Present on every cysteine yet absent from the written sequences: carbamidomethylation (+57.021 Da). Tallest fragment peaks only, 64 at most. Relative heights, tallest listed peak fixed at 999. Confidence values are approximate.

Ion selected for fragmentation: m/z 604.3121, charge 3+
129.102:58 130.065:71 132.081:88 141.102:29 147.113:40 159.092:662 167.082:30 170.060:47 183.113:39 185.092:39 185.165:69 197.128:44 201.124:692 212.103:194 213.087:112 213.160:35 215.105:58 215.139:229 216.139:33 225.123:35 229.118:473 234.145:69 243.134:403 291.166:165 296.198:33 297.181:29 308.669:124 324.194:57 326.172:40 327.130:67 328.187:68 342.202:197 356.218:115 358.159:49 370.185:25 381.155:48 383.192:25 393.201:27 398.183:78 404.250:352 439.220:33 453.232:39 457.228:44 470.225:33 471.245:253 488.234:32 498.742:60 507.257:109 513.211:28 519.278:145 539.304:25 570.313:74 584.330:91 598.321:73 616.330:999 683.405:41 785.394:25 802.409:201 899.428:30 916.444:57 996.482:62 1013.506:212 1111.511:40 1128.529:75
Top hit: DLIELVDPNWPDLGSK
Estimated probability: 0.99
Precursor error: -0.2 ppm; Bond coverage: 14 of 15; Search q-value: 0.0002; Protein: Lactase-like protein (LCTL, Q6UWM7); Residues: 367-382; Protein's organism: Homo sapiens
Peak annotations:
147.113 → y1 +K
234.145 → y2 +S
291.166 → y3 +G
404.250 → y4 +L
519.278 → y5 +D
616.330 → y6 +P
308.669 → y6^2
802.409 → y7 +W
916.444 → y8 +N
1013.506 → y9 +P
507.257 → y9^2
1128.529 → y10 +D
229.118 → b2 +DL
342.202 → b3 +I
471.245 → b4 +E
584.330 → b5 +L
129.102 → y1-H2O
598.321 → y6-H2O
899.428 → y8-NH3
996.482 → y9-NH3
498.742 → y9-NH3^2
1111.511 → y10-NH3
324.194 → b3-H2O
453.232 → b4-H2O
201.124 → a2
185.092 → internal DP-CO
185.165 → internal LV-CO
212.103 → internal PN
213.087 → internal DP
213.160 → internal LV
215.105 → internal VD
215.139 → internal IE-CO
225.123 → internal IE-H2O
243.134 → internal IE
326.172 → internal PDL
327.130 → internal DPN
328.187 → internal LVD
356.218 → internal LIE
383.192 → internal PDLG
398.183 → internal PNW
457.228 → internal ELVD
470.225 → internal PDLGS
513.211 → internal DPNW
159.092 → W immonium

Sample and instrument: organism=Homo sapiens. Sample details: material: lens fiber cells; extract: urea-insoluble fraction. The digestion used trypsin. Acquisition details: instrument Q Exactive, fragmentation HCD.